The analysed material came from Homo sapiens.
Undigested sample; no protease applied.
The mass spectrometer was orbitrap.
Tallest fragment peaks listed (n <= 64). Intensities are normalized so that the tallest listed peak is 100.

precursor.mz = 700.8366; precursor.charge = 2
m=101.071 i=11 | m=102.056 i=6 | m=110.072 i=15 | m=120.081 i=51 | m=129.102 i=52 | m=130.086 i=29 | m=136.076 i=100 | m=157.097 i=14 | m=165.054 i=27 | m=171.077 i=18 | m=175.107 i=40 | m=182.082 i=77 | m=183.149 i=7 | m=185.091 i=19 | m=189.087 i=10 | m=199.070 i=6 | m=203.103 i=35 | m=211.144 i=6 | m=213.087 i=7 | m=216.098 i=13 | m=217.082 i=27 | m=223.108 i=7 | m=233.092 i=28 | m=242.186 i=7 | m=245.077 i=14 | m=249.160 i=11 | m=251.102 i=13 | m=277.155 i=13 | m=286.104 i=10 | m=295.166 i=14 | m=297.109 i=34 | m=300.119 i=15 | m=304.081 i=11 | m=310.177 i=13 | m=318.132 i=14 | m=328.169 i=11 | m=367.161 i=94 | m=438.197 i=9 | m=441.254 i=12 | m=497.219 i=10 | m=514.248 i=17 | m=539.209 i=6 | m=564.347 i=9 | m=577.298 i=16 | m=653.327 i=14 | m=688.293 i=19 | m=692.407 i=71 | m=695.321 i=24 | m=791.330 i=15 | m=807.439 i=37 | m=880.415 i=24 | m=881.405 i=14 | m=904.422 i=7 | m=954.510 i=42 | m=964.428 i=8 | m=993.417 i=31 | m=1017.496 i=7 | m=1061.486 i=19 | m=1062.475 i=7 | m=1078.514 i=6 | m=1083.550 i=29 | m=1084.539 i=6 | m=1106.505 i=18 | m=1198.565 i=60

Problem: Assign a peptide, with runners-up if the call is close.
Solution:
1) TTDEFDQRILY (99%)

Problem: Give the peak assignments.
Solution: 101.071 (Q immonium), 102.056 (E immonium), 120.081 (F immonium), 136.076 (Y immonium), 175.107 (a2), 182.082 (y1), 185.091 (b2-H2O), 189.087 (internal TD-CO), 199.070 (internal TD-H2O), 203.103 (b2), 217.082 (internal TD), 245.077 (internal DE), 277.155 (y2-H2O), 295.166 (y2), 300.119 (b3-H2O), 318.132 (b3), 497.219 (b8 2+), 564.347 (y4), 692.407 (y5), 807.439 (y6), 954.510 (y7), 993.417 (b8), 1078.514 (a9), 1083.550 (y8), 1106.505 (b9), 1198.565 (y9)

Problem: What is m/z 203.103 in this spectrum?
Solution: m/z 203.103 = b2; the first 2 residues (TT), charge 1+.

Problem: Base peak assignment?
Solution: The ion observed at m/z 136.076 is Y immonium. It represents the immonium ion of tyrosine.

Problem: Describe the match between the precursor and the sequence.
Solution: The expected m/z is 700.8383, making the error -2.4 ppm.